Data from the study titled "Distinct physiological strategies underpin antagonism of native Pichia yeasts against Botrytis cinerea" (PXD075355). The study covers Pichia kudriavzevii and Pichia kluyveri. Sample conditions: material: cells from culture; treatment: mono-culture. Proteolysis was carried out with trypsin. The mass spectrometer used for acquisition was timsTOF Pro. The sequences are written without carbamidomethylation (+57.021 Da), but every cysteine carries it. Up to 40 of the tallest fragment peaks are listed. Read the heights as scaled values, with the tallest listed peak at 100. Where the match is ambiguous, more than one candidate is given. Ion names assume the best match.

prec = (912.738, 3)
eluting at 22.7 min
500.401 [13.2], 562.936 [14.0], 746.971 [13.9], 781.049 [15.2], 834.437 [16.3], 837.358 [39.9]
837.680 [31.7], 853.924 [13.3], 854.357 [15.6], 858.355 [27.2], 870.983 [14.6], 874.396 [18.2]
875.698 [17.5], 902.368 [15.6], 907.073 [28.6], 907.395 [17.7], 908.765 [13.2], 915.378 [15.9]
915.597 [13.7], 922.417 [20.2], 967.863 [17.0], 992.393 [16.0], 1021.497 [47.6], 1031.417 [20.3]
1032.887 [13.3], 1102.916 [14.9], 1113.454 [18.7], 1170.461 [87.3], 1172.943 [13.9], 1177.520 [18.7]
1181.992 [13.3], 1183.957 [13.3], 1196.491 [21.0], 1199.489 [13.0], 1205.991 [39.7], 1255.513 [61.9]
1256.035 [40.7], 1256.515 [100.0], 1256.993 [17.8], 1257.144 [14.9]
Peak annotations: 1021.497 y9, 1170.461 y21++, 1205.991 y22++, 1255.513 y23++, 1031.417 b10, 907.073 prec-NH3+++
Best match: LIVADYSSGSSYVYGDNSGTWESIK and a calcium ion in place of two protons (+37.947 Da), position not fixed by the fragments
Confidence in the match: speculative
Not ruled out: none close
Neutral mass: 2735.192 Da